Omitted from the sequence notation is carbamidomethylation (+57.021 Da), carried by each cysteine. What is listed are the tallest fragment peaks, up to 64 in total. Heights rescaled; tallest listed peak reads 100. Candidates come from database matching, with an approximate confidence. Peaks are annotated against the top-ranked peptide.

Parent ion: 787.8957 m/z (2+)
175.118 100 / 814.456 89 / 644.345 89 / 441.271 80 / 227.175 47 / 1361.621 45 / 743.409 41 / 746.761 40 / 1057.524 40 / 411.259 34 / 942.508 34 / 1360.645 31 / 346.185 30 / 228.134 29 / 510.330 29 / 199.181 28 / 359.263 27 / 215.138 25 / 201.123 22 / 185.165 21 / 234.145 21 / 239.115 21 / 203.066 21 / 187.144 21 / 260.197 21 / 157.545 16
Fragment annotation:
y(1): 175.12
y(8): 814.46
y(6): 644.35
y(7): 743.41
y(10): 1057.52
y(9): 942.51
y(13): 1360.65
y(3): 346.19
internal LN: 228.13
b(2): 215.14
internal SD: 203.07
a(2): 187.14
Proposed sequence: ITSDTDQAVNALNGR
Certainty: confident
Close rivals: none
Chemical formula: C63H107N21O26
Monoisotopic mass: 1573.7696 Da
Cleavages seen: 8 of 14
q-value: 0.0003
Precursor neutral mass: 1573.777 Da
Residues whose order the peaks leave open: I1-T2, S3-T5, N10-L12, N13-G14

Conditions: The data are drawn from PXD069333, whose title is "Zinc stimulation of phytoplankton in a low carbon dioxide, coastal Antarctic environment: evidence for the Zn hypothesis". Proteolytic enzyme: trypsin. The instrument was Orbitrap Fusion.